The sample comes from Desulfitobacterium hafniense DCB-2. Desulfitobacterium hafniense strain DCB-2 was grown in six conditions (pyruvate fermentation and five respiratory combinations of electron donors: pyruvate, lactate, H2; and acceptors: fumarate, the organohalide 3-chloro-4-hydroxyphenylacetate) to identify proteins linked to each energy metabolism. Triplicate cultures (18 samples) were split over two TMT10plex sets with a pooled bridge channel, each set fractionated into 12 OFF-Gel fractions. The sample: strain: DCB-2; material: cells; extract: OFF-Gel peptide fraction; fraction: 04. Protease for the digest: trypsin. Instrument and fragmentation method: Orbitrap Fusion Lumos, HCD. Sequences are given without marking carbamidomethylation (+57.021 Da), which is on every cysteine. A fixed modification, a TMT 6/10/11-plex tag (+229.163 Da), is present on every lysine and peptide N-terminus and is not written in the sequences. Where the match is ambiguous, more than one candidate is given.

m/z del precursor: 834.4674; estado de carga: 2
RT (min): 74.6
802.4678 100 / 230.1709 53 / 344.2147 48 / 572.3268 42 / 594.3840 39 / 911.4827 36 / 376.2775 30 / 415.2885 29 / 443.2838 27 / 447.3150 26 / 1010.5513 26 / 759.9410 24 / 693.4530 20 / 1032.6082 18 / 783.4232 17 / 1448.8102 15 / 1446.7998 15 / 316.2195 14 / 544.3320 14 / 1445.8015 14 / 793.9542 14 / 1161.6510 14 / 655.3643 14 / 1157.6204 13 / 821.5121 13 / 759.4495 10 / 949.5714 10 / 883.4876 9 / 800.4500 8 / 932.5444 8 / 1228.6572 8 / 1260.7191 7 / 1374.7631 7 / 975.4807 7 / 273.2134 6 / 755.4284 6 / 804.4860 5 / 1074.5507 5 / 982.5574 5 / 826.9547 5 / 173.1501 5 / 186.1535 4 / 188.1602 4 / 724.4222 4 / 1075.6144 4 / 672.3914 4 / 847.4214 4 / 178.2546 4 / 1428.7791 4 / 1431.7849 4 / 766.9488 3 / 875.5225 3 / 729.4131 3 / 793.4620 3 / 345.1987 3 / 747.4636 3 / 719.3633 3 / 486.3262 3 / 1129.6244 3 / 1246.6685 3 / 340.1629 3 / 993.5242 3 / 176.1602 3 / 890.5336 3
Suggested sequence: NVEM[+15.9949]QQVFAK
Est. probability: 0.99
Elemental formula: C68[13C]8H124N16[15N]2O21S | Cleavages seen: 9 of 9 | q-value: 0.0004 | Protein: Rubrerythrin (Dhaf_2235, B8FSQ7) | Position in protein: 342-351 | Taxon: Desulfitobacterium hafniense | Neutral mass: 1666.920 Da
Labelled peaks:
m/z 230.17: cleaved tag
m/z 316.22: a1
m/z 344.21: b1
m/z 376.28: y1
m/z 415.29: a2
m/z 443.28: b2
m/z 447.32: y2
m/z 544.33: a3
m/z 572.33: b3
m/z 594.38: y3
m/z 655.36: b4-CH4SO
m/z 693.45: y4
m/z 719.36: b4
m/z 783.42: b5-CH4SO
m/z 802.47: prec-CH4SO++
m/z 804.49: y5-NH3
m/z 821.51: y5
m/z 847.42: b5
m/z 911.48: b6-CH4SO
m/z 932.54: y6-NH3
m/z 949.57: y6
m/z 975.48: b6
m/z 1010.55: b7-CH4SO
m/z 1032.61: y7-CH4SO
m/z 1074.55: b7
m/z 1157.62: b8-CH4SO
m/z 1161.65: y8-CH4SO
m/z 1228.66: b9-CH4SO
m/z 1260.72: y9-CH4SO